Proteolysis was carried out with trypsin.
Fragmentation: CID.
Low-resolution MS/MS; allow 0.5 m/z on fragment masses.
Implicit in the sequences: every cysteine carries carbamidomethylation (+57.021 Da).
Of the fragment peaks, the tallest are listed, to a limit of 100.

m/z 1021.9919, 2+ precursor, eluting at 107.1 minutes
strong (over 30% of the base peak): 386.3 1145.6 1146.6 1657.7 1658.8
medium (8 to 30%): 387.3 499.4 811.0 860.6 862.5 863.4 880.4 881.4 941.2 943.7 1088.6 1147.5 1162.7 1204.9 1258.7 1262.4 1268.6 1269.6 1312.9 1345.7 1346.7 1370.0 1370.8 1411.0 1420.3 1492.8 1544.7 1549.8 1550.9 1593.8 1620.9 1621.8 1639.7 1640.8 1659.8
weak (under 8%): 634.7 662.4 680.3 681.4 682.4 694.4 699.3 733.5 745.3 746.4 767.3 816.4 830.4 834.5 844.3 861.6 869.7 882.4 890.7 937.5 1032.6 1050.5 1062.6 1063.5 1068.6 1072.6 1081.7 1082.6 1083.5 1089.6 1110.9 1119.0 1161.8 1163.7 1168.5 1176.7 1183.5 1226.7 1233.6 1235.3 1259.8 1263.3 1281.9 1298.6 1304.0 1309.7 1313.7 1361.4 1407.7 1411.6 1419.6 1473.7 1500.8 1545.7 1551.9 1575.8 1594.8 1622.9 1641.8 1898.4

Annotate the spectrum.
y4 at 386.3 | y5 at 499.4 | y8 at 860.6 | y10 at 1088.6 | y11 at 1145.6 | y12 at 1258.7 | y13 at 1345.7 | y14 at 1492.8 | y15 at 1549.8 | y16 at 1620.9 | y16 2+ at 811.0 | b11 at 1068.6 | b12 at 1183.5 | b13 at 1298.6 | b15 at 1544.7 | b16 at 1657.7 | b7-H2O at 680.3 | b7-NH3 at 681.4 | b8-H2O at 767.3 | b9-H2O at 880.4 | b10-H2O at 937.5 | b11-H2O at 1050.5 | b16-H2O at 1639.7 | y4 M+1 at 387.3 | y8 M+1 at 861.6 | b9-H2O M+1 at 881.4 | y10 M+1 at 1089.6 | y11 M+1 at 1146.6 | y12 M+1 at 1259.8 | y13 M+1 at 1346.7 | b15 M+1 at 1545.7 | y15 M+1 at 1550.9 | y16 M+1 at 1621.8 | b16 M+1 at 1658.8

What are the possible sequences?
YSTAAGM(ox)SIGIDDM(ox)VIPAAK, 0.99